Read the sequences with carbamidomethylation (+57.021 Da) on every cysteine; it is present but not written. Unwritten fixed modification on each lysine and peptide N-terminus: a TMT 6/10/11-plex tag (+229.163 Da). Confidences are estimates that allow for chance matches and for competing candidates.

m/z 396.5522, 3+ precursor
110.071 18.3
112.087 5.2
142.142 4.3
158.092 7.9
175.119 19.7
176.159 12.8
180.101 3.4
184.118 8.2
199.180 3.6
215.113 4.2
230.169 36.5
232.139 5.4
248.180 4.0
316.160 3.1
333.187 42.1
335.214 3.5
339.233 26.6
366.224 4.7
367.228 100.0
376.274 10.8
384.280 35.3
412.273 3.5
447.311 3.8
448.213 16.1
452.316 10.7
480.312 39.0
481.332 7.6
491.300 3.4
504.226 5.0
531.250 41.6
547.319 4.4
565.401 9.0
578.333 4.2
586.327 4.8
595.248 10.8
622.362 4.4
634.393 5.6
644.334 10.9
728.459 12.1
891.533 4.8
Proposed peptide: HIIM[Oxidation]DTGR
Certainty: 99%
Mods: oxidation on M4; Observed mass: 1186.635 Da
Assigned peaks: {"y1+": 175.119, "y2+": 232.139, "y3+": 333.187, "y4+": 448.213, "y5+": 595.248, "b1+": 367.228, "b1++": 184.118, "b2+": 480.312, "y1-NH3+": 158.092, "y2-NH3+": 215.113, "y3-NH3+": 316.160, "y5-CH4SO+": 531.250, "y6-CH4SO+": 644.334, "a1+": 339.233, "a2+": 452.316, "a3+": 565.401, "imm H": 110.071, "imm R-NH3": 112.087, "cleaved tag": 230.169}

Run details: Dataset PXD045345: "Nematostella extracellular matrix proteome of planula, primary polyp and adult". Species: Nematostella vectensis. The enzyme used for digestion was trypsin. Note that the instrument was Q Exactive.